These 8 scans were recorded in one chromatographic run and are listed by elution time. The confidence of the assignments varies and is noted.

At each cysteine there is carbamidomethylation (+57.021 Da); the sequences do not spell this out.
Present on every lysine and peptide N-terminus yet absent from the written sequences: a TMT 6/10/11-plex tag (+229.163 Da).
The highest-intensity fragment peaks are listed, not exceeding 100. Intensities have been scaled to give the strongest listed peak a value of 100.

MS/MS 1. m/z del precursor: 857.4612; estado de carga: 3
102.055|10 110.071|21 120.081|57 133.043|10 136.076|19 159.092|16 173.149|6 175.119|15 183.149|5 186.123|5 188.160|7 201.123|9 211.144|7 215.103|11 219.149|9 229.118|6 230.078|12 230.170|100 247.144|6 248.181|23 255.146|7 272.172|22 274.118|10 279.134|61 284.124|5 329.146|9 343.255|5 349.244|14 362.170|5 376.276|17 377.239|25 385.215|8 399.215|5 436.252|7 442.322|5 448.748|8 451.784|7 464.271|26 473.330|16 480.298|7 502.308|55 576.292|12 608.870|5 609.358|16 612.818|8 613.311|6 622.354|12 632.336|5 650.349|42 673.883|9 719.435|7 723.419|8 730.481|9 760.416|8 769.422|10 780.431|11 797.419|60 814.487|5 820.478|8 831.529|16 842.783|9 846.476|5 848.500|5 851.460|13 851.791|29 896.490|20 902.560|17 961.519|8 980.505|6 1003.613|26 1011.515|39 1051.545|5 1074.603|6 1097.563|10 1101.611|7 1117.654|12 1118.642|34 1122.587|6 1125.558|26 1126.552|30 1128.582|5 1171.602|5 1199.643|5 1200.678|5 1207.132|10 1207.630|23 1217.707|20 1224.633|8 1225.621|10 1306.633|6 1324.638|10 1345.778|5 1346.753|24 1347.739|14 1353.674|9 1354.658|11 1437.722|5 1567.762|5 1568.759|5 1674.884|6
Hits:
1. FSWFVDDVEVNTATTKPR	0.99
Molecular formula: C112[13C]8H182N26[15N]2O34
Monoisotopic mass: 2569.3582 Da
Precursor mass error: +1.4 ppm
Matched intensity: 57%
Peak annotations:
ion	m/z
imm E	102.055
imm F	120.081
imm W	159.092
y1	175.119
int VE-CO	201.123
int VD	215.103
int FV-CO	219.149
int VE	229.118
cleaved tag	230.170
int FV	247.144
y2-NH3	255.146
y2	272.172
int SW	274.118
a1	349.244
int FVD	362.170
b1	377.239
y6++	451.784
b2	464.271
y7++	502.308
y9++	608.870
a3	622.354
b3-H2O	632.336
b3	650.349
y4	730.481
a4	769.422
y12++	780.431
b4	797.419
y5-NH3	814.487
y5	831.529
precursor-H2O+++	851.460
precursor-NH3+++	851.791
b5	896.490
y6	902.560
y7	1003.613
b6	1011.515
y17++	1097.563
y8	1117.654
b7	1126.552
b8	1225.621
y10	1345.778
b9	1354.658
b11	1567.762
b11 isotope	1568.759
y13	1674.884

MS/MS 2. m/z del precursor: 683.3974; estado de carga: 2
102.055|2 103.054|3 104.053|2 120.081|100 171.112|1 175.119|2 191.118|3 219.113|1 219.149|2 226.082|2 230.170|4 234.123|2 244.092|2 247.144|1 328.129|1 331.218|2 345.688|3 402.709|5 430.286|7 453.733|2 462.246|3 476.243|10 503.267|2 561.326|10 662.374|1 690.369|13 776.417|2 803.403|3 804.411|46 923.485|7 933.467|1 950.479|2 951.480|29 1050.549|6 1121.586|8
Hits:
1. FWTFPAVLR	0.60
Peak annotations:
ion	m/z
imm F	120.081
y1	175.119
cleaved tag	230.170

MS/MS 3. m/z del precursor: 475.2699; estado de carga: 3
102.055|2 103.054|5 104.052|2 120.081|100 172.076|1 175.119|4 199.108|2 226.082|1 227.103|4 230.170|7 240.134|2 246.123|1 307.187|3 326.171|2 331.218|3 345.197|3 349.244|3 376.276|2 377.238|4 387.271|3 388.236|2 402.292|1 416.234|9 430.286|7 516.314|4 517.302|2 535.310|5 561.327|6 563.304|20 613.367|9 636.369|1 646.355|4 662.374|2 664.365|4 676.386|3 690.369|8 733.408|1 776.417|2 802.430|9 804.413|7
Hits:
1. FWTFPEVLR	0.99
Molecular formula: C68[13C]4H103N14[15N]O15
Monoisotopic mass: 1422.7863 Da
Precursor mass error: +1.1 ppm
Matched intensity: 59%
Peak annotations:
ion	m/z
imm E	102.055
imm F	120.081
y1	175.119
int PE-CO	199.108
int PE	227.103
cleaved tag	230.170
y5++	307.187
int PEV	326.171
a1	349.244
b1	377.238
y3	387.271
y4	516.314
y5	613.367
a3	636.369
b3-H2O	646.355
b3	664.365

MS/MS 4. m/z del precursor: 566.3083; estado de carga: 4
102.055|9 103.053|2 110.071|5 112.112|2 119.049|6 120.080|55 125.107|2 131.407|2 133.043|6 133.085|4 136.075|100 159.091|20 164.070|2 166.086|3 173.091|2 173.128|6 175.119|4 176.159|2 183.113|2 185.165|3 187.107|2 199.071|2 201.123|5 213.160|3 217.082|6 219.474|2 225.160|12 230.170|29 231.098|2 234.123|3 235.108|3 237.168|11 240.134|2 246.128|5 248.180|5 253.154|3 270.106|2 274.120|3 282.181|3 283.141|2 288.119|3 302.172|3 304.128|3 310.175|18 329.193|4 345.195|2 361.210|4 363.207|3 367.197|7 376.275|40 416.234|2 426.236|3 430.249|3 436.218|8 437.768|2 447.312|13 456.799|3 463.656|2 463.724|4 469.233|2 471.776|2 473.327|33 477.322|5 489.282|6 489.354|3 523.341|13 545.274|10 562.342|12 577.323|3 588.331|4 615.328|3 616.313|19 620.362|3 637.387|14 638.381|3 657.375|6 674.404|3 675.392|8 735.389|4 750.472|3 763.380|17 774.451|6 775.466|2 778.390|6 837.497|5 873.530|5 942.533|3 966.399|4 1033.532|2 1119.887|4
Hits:
1. DAEAFYASEVLSINFK	0.99
Molecular formula: C99[13C]8H162N20[15N]2O31
Monoisotopic mass: 2261.1985 Da
Precursor mass error: +2.4 ppm
Matched intensity: 53%
Peak annotations:
ion	m/z
imm E	102.055
imm F	120.080
imm Y	136.075
int LS-CO	173.128
int LS-H2O	183.113
int VL-CO	185.165
int SE-H2O	199.071
int LS	201.123
int VL	213.160
int SE	217.082
cleaved tag	230.170
int YA	235.108
int ASE-H2O	270.106
int ASE	288.119
b1	345.195
y1	376.275
b2	416.234
y2	523.341
b3	545.274
b4	616.313
y3-NH3	620.362
y3	637.387
a5	735.389
y4	750.472
b5	763.380
y5	837.497

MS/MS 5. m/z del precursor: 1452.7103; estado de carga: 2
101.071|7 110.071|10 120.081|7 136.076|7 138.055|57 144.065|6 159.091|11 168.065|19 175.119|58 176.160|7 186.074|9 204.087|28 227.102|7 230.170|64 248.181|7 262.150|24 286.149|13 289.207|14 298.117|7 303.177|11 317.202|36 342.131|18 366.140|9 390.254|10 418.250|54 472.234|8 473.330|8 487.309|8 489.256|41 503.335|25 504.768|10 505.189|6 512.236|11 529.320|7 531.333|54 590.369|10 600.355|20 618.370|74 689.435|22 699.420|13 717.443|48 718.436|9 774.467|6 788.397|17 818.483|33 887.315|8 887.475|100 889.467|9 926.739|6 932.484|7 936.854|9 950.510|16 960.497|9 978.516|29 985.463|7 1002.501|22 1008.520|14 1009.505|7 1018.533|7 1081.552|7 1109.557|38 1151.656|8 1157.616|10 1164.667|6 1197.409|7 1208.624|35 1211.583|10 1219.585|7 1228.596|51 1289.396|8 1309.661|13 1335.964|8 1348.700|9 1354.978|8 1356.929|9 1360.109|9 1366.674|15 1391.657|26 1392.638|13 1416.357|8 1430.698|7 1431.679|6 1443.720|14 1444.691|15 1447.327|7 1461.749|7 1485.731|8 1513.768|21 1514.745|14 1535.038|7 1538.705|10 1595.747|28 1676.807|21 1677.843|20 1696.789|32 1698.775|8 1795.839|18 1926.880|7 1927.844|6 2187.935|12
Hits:
1. STLSVTCMVTGFYPEDVAVEWQR	0.99
Molecular formula: C126[13C]4H199N30[15N]O40S2
Monoisotopic mass: 2903.4037 Da
Precursor mass error: +0.8 ppm
Matched intensity: 70%
Peak annotations:
ion	m/z
imm Q	101.071
imm F	120.081
imm Y	136.076
imm W	159.091
y1	175.119
int PE	227.102
cleaved tag	230.170
y2-NH3	286.149
a1	289.207
y2	303.177
b1	317.202
int PED	342.131
a2	390.254
b2	418.250
y3-NH3	472.234
y3	489.256
a3	503.335
int YPED	505.189
int PEDVA	512.236
b3	531.333
a4	590.369
b4-H2O	600.355
b4	618.370
a5	689.435
b5-H2O	699.420
b5	717.443
y6	788.397
b6	818.483
y7	887.475
b7-H2O	960.497
b7	978.516
y8-NH3	985.463
y8	1002.501
a8	1081.552
b8	1109.557
b9	1208.624
y10-NH3	1211.583
y10	1228.596
b10	1309.661
b11-H2O	1348.700
b11	1366.674
y11	1391.657
precursor-H2O++	1443.720
b12	1513.768
y12	1538.705
y13	1595.747
b13	1676.807
y14	1696.789
y15	1795.839
y16	1926.880

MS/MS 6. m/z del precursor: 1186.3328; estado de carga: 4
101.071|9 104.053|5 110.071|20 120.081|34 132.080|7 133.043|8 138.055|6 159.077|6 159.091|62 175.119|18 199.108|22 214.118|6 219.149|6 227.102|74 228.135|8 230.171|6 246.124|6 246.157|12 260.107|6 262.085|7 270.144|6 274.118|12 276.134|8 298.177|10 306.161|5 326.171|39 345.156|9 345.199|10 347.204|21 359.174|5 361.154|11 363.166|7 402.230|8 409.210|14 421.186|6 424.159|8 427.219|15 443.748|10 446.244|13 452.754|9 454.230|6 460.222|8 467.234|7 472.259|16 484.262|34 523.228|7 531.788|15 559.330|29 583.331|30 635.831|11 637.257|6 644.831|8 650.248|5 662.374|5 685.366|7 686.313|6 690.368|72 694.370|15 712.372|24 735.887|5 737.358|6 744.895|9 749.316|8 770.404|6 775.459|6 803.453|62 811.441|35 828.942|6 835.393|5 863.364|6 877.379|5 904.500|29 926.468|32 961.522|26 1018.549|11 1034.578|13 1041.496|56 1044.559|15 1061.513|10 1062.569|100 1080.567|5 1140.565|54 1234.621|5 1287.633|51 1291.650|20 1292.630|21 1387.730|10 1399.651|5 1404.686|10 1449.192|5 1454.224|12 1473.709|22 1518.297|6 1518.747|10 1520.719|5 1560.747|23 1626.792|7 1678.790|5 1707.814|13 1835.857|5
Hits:
1. DTLMITGTPEVTCVVVNVGHDNPEVQFSWFVDDVEVHTAR	0.99
Molecular formula: C206[13C]4H322N53[15N]O67S2
Monoisotopic mass: 4741.2995 Da
Precursor mass error: +0.5 ppm
Matched intensity: 82%
Peak annotations:
ion	m/z
imm Q	101.071
imm M	104.053
imm H	110.071
imm F	120.081
imm C(cam)	133.043
int TG	159.077
imm W	159.091
y1	175.119
int TP	199.108
int VN	214.118
int PE	227.102
int VQ	228.135
cleaved tag	230.171
int SW-CO	246.124
y2	246.157
int CV	260.107
int TC	262.085
int SW	274.118
int QF	276.134
int PEV	326.171
int QFS-H2O	345.156
b1	345.199
y3	347.204
int CVV	359.174
int VTC	361.154
int QFS	363.166
int FSW	421.186
int GHDN	424.159
int TPEV	427.219
b2	446.244
int PEVQ	454.230
int VTCV	460.222
y4-NH3	467.234
y4	484.262
b3	559.330
y5	583.331
a4	662.374
int PEVTCV	686.313
b4	690.368
y6-H2O	694.370
y6	712.372
y12++	737.358
a5	775.459
b5	803.453
y7	811.441
b6	904.500
y8	926.468
b7	961.522
a8	1034.578
y9	1041.496
b8-H2O	1044.559
b8	1062.569
y10	1140.565
b21++	1234.621
y11	1287.633
b22++	1291.650
b11	1387.730
b24++	1404.686
b25++	1454.224
y12	1473.709
y13	1560.747
b28-NH3++	1626.792
y14	1707.814
y15	1835.857

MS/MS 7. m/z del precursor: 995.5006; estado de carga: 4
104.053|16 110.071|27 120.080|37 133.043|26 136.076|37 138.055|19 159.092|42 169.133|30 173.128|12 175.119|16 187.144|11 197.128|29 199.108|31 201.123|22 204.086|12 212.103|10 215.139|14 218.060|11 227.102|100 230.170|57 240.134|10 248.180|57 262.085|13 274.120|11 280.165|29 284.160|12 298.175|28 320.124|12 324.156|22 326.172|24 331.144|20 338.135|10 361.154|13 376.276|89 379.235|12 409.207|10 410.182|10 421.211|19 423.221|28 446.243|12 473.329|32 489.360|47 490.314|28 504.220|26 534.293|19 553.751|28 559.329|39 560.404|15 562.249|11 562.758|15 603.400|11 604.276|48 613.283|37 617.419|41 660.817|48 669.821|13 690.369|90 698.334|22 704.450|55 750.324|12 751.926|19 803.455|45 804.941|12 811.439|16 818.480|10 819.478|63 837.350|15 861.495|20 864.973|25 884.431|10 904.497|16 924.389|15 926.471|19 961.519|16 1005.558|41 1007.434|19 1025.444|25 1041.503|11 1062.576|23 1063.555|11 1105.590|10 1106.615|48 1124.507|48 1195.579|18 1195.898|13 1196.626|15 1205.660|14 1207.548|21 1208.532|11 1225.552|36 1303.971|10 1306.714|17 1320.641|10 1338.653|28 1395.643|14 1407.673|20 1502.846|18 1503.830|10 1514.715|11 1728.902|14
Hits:
1. CGDTSSSTVTLGCLVSSYM[+15.9949]PEPVTVTWNSGALK	0.85
Molecular formula: C165[13C]8H278N40[15N]2O58S3
Monoisotopic mass: 3977.9466 Da
Precursor mass error: +6.7 ppm
Matched intensity: 35%
Peak annotations:
ion	m/z
imm M	104.053
imm C(cam)	133.043
imm Y	136.076
imm W	159.092
cleaved tag	230.170
int PVT-H2O	280.165
int PVT	298.175
int SSY-H2O	320.124
int PEP	324.156
int EPV	326.172
int LGC	331.144
int SSY	338.135
y1	376.276
int PEPV	423.221
y2	489.360
y3	560.404
b3	562.249
y4	617.419
y5	704.450
b5	750.324
y6	818.480
b6	837.350
b7	924.389
b8-H2O	1007.434
b8	1025.444
b9	1124.507
b10-H2O	1207.548
b10	1225.552
b11-H2O	1320.641
b11	1338.653
b12	1395.643

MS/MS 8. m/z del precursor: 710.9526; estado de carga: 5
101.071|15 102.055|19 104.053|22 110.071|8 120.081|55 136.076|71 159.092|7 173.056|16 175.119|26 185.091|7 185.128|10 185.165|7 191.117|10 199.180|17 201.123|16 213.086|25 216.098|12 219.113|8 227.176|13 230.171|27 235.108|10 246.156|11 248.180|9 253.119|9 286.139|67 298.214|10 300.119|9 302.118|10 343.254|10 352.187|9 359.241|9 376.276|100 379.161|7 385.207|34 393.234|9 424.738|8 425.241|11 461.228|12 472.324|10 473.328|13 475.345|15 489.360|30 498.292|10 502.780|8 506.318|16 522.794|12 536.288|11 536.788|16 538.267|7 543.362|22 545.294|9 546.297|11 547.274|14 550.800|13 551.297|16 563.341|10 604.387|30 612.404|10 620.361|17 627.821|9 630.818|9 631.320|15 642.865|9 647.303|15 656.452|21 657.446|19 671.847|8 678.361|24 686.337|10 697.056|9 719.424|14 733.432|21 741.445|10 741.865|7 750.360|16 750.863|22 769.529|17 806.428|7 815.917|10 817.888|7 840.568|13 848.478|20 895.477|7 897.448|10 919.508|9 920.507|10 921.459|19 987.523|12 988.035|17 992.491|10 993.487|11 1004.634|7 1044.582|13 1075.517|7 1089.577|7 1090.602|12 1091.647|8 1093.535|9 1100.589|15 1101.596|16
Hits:
1. YLGDQDATMSILDISMMTGFSPDVEDLK	0.90
Molecular formula: C149[13C]8H250N32[15N]2O52S3
Monoisotopic mass: 3549.7335 Da
Precursor mass error: -1.9 ppm
Matched intensity: 40%
Peak annotations:
ion	m/z
imm Q	101.071
imm E	102.055
imm M	104.053
imm F	120.081
imm Y	136.076
cleaved tag	230.171
int LGD	286.139
int SPD	300.119
y1	376.276
b1	393.234
y2	489.360
b2	506.318
y7++	522.794
b3	563.341
y3	604.387
b4	678.361
y4	733.432
b5	806.428
b6	921.459
b7	992.491
b7 isotope	993.487
y7	1044.582
b8-H2O	1075.517
b8	1093.535

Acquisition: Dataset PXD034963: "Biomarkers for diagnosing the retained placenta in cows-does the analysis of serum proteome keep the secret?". This one is from Bos taurus. The study asked whether the serum proteome of dairy cows reveals biomarkers of retained placenta. Serum collected 12-24 h after calving from 9 cows with retained placenta and 6 with physiologic puerperium was compared by TMT-labelled LC-MS/MS, with each run holding five samples plus a pooled internal standard. Sample details: material: serum; time: 12-24 h after calving; mixed groups: retained placenta and physiologic puerperium samples plus pooled internal standard. The protease used was trypsin. MS/MS acquired on Q Exactive.